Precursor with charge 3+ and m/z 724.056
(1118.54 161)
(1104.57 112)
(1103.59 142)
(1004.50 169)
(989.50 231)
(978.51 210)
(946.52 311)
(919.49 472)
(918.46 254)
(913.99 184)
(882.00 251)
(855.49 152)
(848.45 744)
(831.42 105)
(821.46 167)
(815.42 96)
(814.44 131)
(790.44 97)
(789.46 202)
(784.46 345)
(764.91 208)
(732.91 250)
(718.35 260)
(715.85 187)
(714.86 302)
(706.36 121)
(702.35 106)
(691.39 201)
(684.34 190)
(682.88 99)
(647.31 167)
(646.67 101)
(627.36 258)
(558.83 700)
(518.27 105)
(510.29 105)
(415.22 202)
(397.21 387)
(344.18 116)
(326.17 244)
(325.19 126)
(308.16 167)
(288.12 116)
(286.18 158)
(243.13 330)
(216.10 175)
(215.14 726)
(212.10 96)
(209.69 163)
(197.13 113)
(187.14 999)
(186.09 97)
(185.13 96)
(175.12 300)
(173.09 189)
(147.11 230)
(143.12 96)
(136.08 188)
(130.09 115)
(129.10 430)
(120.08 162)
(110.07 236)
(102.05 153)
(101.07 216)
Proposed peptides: {"TLEGQLM[Oxidation]QHPGLGIPRPGPR": "fairly high, 90%"}
Intensity explained: 43% | Source protein: Unconventional myosin-XVIIIa (Myo18a, Q9JMH9) | Taxon: Mus musculus | Order taken from the database: T1-L2, G4-Q5, P10-P19
Fragment matches: 101.07: immonium Q, 102.05: immonium E, 110.07: immonium H, 175.12: y1, 187.14: a2, 197.13: b2-H2O, 215.14: b2, 325.19: PGLG internal, 326.17: b3-H2O, 344.18: b3, 558.83: y11++, 627.36: y12++, 682.88: y13-NH3++, 691.39: y13++, 732.91: y14-CH4SO++, 764.91: y14++, 789.46: y15-CH4SO++, 821.46: y15++, 882.00: y17-CH4SO++, 913.99: y17++, 946.52: y18-CH4SO++, 978.51: y18++

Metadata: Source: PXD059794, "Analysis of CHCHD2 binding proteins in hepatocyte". The origin of the sample is Mus musculus. Experimental condition: material: primary hepatocytes; genotype: overexpression of human CHCHD2 (adenovirus); extract: co-immunoprecipitation eluate. Proteolysis: trypsin. What were the spectra measured on? Q Exactive HF.